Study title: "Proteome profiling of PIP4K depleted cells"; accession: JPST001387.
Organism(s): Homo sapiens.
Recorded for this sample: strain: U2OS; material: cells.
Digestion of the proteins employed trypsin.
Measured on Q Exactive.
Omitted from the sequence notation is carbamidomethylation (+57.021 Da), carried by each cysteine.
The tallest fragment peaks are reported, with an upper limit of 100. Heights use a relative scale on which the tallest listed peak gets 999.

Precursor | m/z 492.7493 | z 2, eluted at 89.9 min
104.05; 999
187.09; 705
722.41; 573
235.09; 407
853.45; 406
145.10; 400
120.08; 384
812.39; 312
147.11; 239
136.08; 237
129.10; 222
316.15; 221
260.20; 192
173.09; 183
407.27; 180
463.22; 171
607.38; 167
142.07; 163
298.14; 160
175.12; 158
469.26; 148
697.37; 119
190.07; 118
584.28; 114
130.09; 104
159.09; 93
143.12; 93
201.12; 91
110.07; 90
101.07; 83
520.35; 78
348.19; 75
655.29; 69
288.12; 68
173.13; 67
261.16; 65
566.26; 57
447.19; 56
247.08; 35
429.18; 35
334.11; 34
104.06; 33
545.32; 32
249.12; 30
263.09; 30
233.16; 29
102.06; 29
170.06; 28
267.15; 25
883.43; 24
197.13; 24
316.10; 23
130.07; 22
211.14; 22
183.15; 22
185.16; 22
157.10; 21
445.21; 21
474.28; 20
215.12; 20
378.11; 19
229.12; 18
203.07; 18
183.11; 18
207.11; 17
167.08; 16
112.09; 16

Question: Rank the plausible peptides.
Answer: MMDSLFLK (99%)

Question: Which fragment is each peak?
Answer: immonium M at 104.05 | y6 at 722.41 | a2 at 235.09 | y7 at 853.45 | immonium F at 120.08 | y1 at 147.11 | y1-18 at 129.10 | int DSL at 316.15 | y2 at 260.20 | y3 at 407.27 | int DSLF at 463.22 | y5 at 607.38 | int DSL-18 at 298.14 | y1-17 at 130.09 | int SL at 201.12 | y4 at 520.35 | int SLF at 348.19 | int SL-28 at 173.13 | int LF at 261.16 | int MDSL at 447.19 | int MD at 247.08 | int MDS at 334.11 | b2 at 263.09 | int LF-28 at 233.16 | int MDS-18 at 316.10 | b3 at 378.11 | int DS at 203.07 | int SL-18 at 183.11

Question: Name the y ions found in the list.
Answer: y1, y2, y3, y4, y5, y6 and y7.

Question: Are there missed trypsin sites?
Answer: None.

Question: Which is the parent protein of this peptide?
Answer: U3 small nucleolar ribonucleoprotein protein MPP10 (MPHOSPH10, O00566), residues 499 to 506.